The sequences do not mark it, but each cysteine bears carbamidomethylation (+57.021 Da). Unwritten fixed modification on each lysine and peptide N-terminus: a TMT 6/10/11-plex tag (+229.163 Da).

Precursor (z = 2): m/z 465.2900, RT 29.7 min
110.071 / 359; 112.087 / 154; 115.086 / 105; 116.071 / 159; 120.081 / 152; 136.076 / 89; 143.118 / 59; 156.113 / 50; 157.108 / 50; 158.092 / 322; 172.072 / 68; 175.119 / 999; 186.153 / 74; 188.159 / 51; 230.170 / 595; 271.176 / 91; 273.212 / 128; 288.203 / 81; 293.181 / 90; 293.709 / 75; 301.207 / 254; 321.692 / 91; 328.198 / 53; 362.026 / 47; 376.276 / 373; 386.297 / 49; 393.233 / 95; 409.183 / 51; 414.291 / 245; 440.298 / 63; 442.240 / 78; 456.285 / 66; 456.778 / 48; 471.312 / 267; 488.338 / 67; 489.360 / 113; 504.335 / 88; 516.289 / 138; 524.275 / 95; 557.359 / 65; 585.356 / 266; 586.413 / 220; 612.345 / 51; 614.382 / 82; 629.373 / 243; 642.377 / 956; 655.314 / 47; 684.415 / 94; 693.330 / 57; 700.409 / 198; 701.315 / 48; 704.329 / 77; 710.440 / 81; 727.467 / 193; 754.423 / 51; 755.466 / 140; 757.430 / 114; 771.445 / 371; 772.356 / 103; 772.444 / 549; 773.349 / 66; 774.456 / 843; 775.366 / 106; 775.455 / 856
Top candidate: ALGNGLR (prob. 0.99)
Monoisotopic mass: 928.5657 Da; Mass error: -0.3 ppm; Matched intensity: 47%; Backbone bonds with an ion: 6 of 6; Precursor neutral mass: 928.565 Da
Marked peaks: 112.087 is imm. R-NH3 | 157.108 is y1-H2O+ | 158.092 is y1-NH3+ | 175.119 is y1+ | 230.170 is cleaved tag | 271.176 is y2-NH3+ | 273.212 is a1+ | 288.203 is y2+ | 301.207 is b1+ | 328.198 is y3-NH3+ | 386.297 is a2+ | 414.291 is b2+ | 442.240 is y4-NH3+ | 456.285 is precursor-H2O++ | 456.778 is precursor-NH3++ | 471.312 is b3+ | 516.289 is y5+ | 557.359 is a4+ | 585.356 is b4+ | 612.345 is y6-NH3+ | 614.382 is a5+ | 629.373 is y6+ | 642.377 is b5+ | 727.467 is a6+ | 755.466 is b6+

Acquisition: Taxonomy: Mus musculus. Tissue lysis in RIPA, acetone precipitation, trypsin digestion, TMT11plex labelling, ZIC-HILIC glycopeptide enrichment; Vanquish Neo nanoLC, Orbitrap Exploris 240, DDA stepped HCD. Sample details: strain: C57BL/6N; sex: male and female mixed in TMT set. The digest was prepared with trypsin. The measurements used Orbitrap Exploris 240 as the mass spectrometer and HCD for fragmentation.